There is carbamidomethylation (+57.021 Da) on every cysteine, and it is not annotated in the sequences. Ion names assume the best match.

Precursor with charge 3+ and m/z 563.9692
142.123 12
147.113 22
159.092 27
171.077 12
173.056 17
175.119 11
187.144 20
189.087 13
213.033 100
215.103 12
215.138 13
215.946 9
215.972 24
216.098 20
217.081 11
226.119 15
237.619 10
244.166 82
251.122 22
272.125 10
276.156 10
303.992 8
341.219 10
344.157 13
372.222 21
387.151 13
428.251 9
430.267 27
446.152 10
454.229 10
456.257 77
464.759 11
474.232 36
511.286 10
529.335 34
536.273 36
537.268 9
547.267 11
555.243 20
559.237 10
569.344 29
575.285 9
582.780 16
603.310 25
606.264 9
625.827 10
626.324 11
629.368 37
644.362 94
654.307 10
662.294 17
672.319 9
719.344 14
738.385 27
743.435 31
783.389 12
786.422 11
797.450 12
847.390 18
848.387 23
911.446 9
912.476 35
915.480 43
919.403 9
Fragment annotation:
y1 147.11
y6 629.37
y11++ 625.83
y13++ 738.39
b2 215.14
b8-H2O 915.48
a2 187.14
y11++ M+1 626.32
Likeliest peptide: LTPQHDQIQPQSLGK (0.90)
Modified residues: none | Chemical formula: C73H120N22O24 | Monoisotopic mass: 1688.8846 Da | Precursor mass error: +0.7 ppm | Share of listed intensity explained: 13% | From protein: 5'-(N(7)-methylguanosine 5'-triphospho)-[mRNA] hydrolase (DCP1A, A7MAZ9) | Protein positions: 399-413 | Species: Bos taurus
Likely also present: SQDDIIPPSR (2+, m/z 564.29): y1 175.12, b2 216.10, b4 446.15, y4 456.26, b5 559.24, y5 569.34, b6 672.32, y7 797.45, y8 912.48

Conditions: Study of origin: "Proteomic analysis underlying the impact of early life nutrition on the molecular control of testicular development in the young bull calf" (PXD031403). The sample material stems from Bos taurus. The sample: material: testes parenchyma. Digestion was done with trypsin. Run on Q Exactive, fragmented with HCD.